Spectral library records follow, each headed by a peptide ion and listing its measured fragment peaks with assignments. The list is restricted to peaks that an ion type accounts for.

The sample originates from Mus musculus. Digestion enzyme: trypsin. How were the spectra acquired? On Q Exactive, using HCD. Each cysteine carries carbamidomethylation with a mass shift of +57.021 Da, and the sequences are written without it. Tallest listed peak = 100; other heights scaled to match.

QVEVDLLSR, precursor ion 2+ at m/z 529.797
```text
84.045 (22) "immonium E-H2O",
86.097 (39) "immonium L/I",
101.072 (24) "a1",
102.055 (28) "immonium E",
175.119 (24) "y1",
183.113 (63) "internal LS-H2O",
200.140 (52) "a2",
201.123 (10) "internal LS",
210.124 (25) "b2-H2O",
211.108 (24) "b2-NH3",
228.134 (14) "b2",
262.152 (25) "y2",
339.168 (13) "b3-H2O",
340.149 (20) "b3-NH3",
375.235 (28) "y3",
439.218 (7) "b4-NH3",
488.319 (47) "y4",
520.791 (100) "precursor-H2O++",
603.346 (71) "y5",
702.414 (35) "y6",
813.449 (10) "y7-H2O",
831.457 (79) "y7",
930.532 (8) "y8"
```
Conf.: confident